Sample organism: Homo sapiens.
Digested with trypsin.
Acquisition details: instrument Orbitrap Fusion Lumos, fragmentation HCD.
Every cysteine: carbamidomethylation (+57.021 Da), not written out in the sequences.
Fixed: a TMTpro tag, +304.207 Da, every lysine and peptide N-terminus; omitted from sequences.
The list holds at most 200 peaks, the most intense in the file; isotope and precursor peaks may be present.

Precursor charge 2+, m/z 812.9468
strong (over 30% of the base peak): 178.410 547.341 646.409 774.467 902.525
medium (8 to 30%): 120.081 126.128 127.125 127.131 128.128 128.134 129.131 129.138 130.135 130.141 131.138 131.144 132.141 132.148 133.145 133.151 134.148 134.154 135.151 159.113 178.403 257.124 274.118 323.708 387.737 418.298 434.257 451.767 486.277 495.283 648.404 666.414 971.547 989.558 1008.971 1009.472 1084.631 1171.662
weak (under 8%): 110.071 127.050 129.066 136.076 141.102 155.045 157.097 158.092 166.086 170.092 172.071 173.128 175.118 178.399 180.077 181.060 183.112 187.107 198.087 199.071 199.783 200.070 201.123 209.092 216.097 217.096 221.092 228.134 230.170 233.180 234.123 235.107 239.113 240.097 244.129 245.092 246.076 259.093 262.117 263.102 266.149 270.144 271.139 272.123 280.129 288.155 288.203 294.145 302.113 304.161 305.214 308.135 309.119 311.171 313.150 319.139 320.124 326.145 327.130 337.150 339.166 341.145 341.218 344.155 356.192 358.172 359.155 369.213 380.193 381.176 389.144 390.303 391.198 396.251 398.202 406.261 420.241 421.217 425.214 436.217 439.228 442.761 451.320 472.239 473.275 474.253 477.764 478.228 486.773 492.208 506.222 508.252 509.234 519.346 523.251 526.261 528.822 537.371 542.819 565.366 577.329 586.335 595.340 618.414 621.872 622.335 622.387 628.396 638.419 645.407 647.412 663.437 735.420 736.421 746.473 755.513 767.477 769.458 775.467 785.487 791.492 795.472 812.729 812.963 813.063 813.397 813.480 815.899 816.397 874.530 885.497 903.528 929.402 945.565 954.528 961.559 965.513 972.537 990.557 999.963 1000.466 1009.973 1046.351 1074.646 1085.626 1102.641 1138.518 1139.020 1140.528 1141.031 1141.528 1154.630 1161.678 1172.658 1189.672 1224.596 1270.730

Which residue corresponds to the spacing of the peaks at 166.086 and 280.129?
The spacing comes out at 114.043. That corresponds to asparagine (N), residue mass 114.043.

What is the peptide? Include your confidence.
EIVQQSLSVGNF
How sure: 99%

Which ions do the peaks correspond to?
120.081 is immonium F; 126.128 is reporter ion; 127.125 is reporter ion; 127.131 is reporter ion; 128.128 is reporter ion; 128.134 is reporter ion; 129.131 is reporter ion; 129.138 is reporter ion; 130.135 is reporter ion; 130.141 is reporter ion; 131.138 is reporter ion; 131.144 is reporter ion; 132.141 is reporter ion; 132.148 is reporter ion; 133.145 is reporter ion; 133.151 is reporter ion; 134.148 is reporter ion; 134.154 is reporter ion; 135.151 is reporter ion; 157.097 is int VG; 159.113 is int SV-CO; 166.086 is y1+; 172.071 is int GN; 173.128 is int SL-CO; 183.112 is int SL-H2O; 187.107 is int SV; 198.087 is int QS-H2O; 201.123 is int SL; 216.097 is int QS; 228.134 is int VQ; 244.129 is int SVG; 257.124 is int QQ; 262.117 is y2-H2O+; 263.102 is y2-NH3+; 270.144 is int SLS-H2O; 271.139 is int VGN; 280.129 is y2+; 288.155 is int SLS; 305.214 is whole tag; 319.139 is y3-H2O+; 320.124 is y3-NH3+; 326.145 is int QQS-H2O; 337.150 is y3+; 341.218 is int IVQ; 344.155 is int QQS; 356.192 is int VQQ; 358.172 is int SVGN; 406.261 is a1+; 434.257 is b1+; 436.217 is y4+; 506.222 is y5-NH3+; 519.346 is a2+; 523.251 is y5+; 547.341 is b2+; 618.414 is a3+; 628.396 is b3-H2O+; 646.409 is b3+; 647.412 is b3+ iso1; 746.473 is a4+; 774.467 is b4+; 775.467 is b4+ iso1; 874.530 is a5+; 885.497 is b5-NH3+; 902.525 is b5+; 903.528 is b5+ iso1; 961.559 is a6+; 971.547 is b6-H2O+; 972.537 is b6-NH3+; 989.558 is b6+; 990.557 is b6+ iso1; 1074.646 is a7+; 1084.631 is b7-H2O+; 1085.626 is b7-H2O+ iso1; 1102.641 is b7+; 1161.678 is a8+; 1171.662 is b8-H2O+; 1172.658 is b8-H2O+ iso1; 1189.672 is b8+; 1270.730 is b9-H2O+

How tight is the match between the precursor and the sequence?
The computed m/z is 812.9469; the error is therefore -0.1 ppm.

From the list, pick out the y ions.
y1, y2, y3, y4 and y5.